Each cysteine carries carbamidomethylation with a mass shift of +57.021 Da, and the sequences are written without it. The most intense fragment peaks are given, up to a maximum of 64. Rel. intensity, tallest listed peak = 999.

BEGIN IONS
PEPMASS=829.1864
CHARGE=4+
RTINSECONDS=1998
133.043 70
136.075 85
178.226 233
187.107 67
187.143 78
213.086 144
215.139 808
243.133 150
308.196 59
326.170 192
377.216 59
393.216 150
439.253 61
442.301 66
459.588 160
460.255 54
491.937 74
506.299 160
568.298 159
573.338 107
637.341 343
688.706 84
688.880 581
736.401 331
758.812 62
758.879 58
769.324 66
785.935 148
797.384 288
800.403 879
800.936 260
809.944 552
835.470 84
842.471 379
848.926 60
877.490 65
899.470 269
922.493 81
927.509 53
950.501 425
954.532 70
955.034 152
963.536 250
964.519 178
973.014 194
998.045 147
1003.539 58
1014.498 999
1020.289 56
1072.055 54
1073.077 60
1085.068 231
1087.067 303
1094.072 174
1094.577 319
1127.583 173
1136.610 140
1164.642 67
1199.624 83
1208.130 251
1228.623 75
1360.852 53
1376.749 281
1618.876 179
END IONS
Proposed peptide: EIPDLLEKGERLPQPPICTIDVYMIM(ox)VK
Probability: 90%
Modifications: oxidation on M26 | Calculated monoisotopic mass: 3312.7172 Da | Mass error: -0.2 ppm | Explained intensity: 76% | Cleavages seen: 12 of 27 | Protein match: Receptor tyrosine-protein kinase erbB-2 (ERBB2, P04626) | Position in protein: 930-957 | Taxon: Homo sapiens | Order not shown by the fragments: E1-I2, P3-L5, L6-Q14, P15-I17, M26-K28
Identified fragments:
1014.498,y8
800.403,y6
215.139,a2
688.880,b12-17^2
809.944,b14^2
950.501,y8-64
637.341,y5
736.401,y6-64
1094.577,b19^2 M+1
1087.067,y18-17^2
1376.749,b12-17
899.470,y7
800.936,b14-18^2
1208.130,b21^2
963.536,b17^2
1085.068,b19-18^2
326.170,IPD internal
1618.876,b14
1094.072,b19^2
1127.583,y9
506.299,y4
568.298,b5
955.034,b17-18^2 M+1
393.216,y3
243.133,b2
213.086,PD internal
573.338,y5-64
136.075,immonium Y
835.470,y7-64
1199.624,b21-17^2
1228.623,y10
954.532,b17-18^2
133.043,immonium C(cam)
442.301,y4-64
439.253,IPDL internal
308.196,PPI internal

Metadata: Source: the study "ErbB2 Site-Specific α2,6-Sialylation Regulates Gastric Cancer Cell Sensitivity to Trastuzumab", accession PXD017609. Sample source (organism): Homo sapiens. The enzyme used for digestion was trypsin. Spectra from Orbitrap Fusion, fragmentation method HCD.